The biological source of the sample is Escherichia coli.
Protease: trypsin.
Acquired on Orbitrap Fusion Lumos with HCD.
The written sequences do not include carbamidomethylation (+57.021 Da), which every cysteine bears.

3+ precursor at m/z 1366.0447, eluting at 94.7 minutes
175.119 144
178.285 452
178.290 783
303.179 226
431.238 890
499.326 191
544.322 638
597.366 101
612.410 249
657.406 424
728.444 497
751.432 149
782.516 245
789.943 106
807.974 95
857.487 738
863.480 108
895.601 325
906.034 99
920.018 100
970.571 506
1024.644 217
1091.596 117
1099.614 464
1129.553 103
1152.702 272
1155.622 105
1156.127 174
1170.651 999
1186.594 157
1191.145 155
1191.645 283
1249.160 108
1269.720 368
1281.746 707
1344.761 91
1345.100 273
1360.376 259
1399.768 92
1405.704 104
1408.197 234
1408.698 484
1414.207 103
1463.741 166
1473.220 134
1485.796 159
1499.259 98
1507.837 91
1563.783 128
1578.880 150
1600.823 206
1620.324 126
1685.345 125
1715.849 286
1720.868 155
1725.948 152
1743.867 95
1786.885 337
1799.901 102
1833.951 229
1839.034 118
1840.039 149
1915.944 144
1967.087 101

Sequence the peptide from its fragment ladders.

For the precursor at m/z 1366.0447 in charge state 3+, the neutral mass is 4095.112 Da.

The y series is read from the C-terminus and starts from water plus a proton (19.018):
y1 175.119: +156.101 = R
y2 303.179: +128.060 = Q
y3 431.238: +128.059 = Q
y4 544.322: +113.084 = L/I
y5 657.406: +113.084 = L/I
y6 728.444: +71.038 = A
y7 857.487: +129.043 = E
y8 970.571: +113.084 = L/I
y9 1099.614: +129.043 = E
y10 1170.651: +71.037 = A
y11 1269.720: +99.069 = V
y13 1485.796: +216.076 = a gap that could be D + T, or E + S
y14 1600.823: +115.027 = D
y15 1715.849: +115.026 = D
y16 1786.885: +71.036 = A
From: last y ion; to: whole peptide (MH+); difference: 2309.23 = a gap, left open

The b ladder begins at 1.007 (a proton) and is read from the N-terminus:
b? 499.326: +498.319 = a gap, left open
b? 612.410: +113.084 = L/I
b? 782.516: +170.106 = a gap that could be A + V, or G + L/I
b? 895.601: +113.085 = L/I
b? 1024.644: +129.043 = E
b? 1152.702: +128.058 = Q
b? 1281.746: +129.044 = E
b? 1507.837: +226.091 = a gap that could be E + P
b? 1578.880: +71.043 = A
b? 1725.948: +147.068 = F
b? 1839.034: +113.086 = L/I
b? 1967.087: +128.053 = Q

Joining the ladders at b 1967.087 and y 1786.885: 343.15 = a gap, left open

Putting the steps together: {498.319}L{170.106}LEQE{226.091}AFLQ{343.15}ADD{216.076}VAELEALLQQR. This is not a full sequence. Read L as L or I.

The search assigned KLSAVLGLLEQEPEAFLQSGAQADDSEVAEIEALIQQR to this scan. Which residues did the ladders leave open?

- KLSAV: calculated 498.317, observed 498.319
- GL: calculated 170.106, observed 170.106
- PE: calculated 226.095, observed 226.091
- SGAQ: calculated 343.149, observed 343.15
- SE: calculated 216.075, observed 216.076
Peptide mass: 4095.101 Da (calculated).

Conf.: almost certain, 99%
Annotated peaks: 175.12 [y1] | 303.18 [y2] | 431.24 [y3] | 499.33 [b5] | 544.32 [y4] | 612.41 [b6] | 657.41 [y5] | 728.44 [y6] | 782.52 [b8] | 789.94 [b15 2+] | 857.49 [y7] | 863.48 [b16 2+] | 895.60 [b9] | 920.02 [b17 2+] | 970.57 [y8] | 1024.64 [b10] | 1091.60 [b21 2+] | 1099.61 [y9] | 1129.55 [y21 2+] | 1152.70 [b11] | 1155.62 [b22 2+] | 1156.13 [b22 2+ iso1] | 1170.65 [y10] | 1191.15 [b23 2+] | 1191.65 [b23 2+ iso1] | 1269.72 [y11] | 1281.75 [b12] | 1360.38 [parent-NH3 3+] | 1405.70 [b27-NH3 2+] | 1408.20 [y26 2+] | 1408.70 [y26 2+ iso1] | 1414.21 [b27 2+] | 1463.74 [b28 2+] | 1485.80 [y13] | 1499.26 [b29 2+] | 1507.84 [b14] | 1563.78 [b30 2+] | 1578.88 [b15] | 1600.82 [y14] | 1620.32 [b31 2+] | 1715.85 [y15] | 1725.95 [b16] | 1786.89 [y16] | 1839.03 [b17] | 1840.04 [b17 iso1] | 1967.09 [b18]